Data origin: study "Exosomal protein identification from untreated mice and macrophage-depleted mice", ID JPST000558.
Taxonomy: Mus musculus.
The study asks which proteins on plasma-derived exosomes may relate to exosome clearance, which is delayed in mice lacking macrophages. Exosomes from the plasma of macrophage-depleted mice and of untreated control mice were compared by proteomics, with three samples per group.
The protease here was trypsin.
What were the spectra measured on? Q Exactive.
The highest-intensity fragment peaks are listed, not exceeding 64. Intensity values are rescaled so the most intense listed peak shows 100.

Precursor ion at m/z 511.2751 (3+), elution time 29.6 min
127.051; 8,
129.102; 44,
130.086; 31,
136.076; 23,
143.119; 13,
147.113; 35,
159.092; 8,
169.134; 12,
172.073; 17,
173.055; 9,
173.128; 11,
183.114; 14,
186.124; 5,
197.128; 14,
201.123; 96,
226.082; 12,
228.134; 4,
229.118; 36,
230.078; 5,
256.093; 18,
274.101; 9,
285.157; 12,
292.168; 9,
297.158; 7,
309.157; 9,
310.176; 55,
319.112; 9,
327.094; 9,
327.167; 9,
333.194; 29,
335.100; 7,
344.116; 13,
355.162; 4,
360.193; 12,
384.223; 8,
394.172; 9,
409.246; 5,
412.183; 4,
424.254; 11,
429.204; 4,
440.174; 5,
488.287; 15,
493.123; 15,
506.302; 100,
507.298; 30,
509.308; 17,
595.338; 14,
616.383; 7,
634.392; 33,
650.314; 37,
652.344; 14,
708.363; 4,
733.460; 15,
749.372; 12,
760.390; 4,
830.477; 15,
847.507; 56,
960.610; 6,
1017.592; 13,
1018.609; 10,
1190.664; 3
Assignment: VENGDGINVKPVYK
Certainty: 0.50
Other candidates: VENGDGLNVKPVYK (prob. 0.50)
Leucine and isoleucine cannot be told apart here.
Marked peaks, assuming the first:
506.302 y4
201.123 a2
847.507 y7
310.176 y2
129.102 y1-H2O
229.118 b2
147.113 y1
634.392 y5
130.086 y1-NH3
136.076 immonium Y
509.308 y9++
172.073 int. NG
733.460 y6
488.287 y4-H2O
830.477 y7-NH3
652.344 y12++
197.128 int. PV
595.338 y11++
1017.592 y9
285.157 int. GIN
360.193 int. PVY
169.134 int. PV-CO
424.254 y7++
173.055 int. GD
292.168 y2-H2O
384.223 int. GINV
230.078 int. GDG
409.246 y3
228.134 int. IN
708.363 y13-NH3++